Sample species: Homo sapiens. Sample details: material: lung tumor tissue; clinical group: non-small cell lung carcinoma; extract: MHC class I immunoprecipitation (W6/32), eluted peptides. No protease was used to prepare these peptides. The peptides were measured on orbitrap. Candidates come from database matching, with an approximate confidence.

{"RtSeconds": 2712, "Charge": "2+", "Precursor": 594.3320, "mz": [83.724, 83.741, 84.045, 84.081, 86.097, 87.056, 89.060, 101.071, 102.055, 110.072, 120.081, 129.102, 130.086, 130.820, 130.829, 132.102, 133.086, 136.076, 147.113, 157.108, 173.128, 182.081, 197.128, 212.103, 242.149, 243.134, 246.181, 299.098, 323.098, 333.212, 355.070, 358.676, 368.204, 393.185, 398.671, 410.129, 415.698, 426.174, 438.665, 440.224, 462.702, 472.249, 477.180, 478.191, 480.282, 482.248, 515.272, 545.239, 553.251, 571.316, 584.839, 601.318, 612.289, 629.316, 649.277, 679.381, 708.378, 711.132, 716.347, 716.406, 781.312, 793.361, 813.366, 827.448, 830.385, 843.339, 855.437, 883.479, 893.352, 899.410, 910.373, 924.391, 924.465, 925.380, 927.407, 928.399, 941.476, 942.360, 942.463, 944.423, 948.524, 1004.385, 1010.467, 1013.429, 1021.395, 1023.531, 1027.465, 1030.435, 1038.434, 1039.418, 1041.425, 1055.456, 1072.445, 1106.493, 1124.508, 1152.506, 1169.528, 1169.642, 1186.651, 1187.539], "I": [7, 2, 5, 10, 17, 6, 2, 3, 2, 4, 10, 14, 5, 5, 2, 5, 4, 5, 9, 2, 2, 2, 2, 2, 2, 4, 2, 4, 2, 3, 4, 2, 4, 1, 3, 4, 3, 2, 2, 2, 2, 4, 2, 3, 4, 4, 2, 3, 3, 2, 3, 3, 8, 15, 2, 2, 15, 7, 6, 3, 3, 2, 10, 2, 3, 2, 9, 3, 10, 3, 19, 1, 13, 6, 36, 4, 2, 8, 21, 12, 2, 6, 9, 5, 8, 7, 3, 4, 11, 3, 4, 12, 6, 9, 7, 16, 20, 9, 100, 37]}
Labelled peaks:
147.11 → y1
246.18 → y2
333.21 → y3
480.28 → y4
716.41 → y6
472.25 → b4
571.32 → b5
708.38 → b6
855.44 → b7
942.46 → b8
129.10 → y1-18
130.09 → y1-17
924.47 → b8-18
1023.53 → b9-18
827.45 → a7
84.08 → imm. K-17
86.10 → imm. L/I
110.07 → imm. H
120.08 → imm. F
Candidates, best first:
1. RISDVHFSVK: secure, 99%
Mods: none
Molecular formula: C53H86N16O15
Mass error: +3.0 ppm
Explained intensity: 22%
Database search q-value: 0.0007
Protein: Chromobox protein homolog 6 (CBX6, O95503)
Location: 91-100
Stretches of unproven order: R1-D4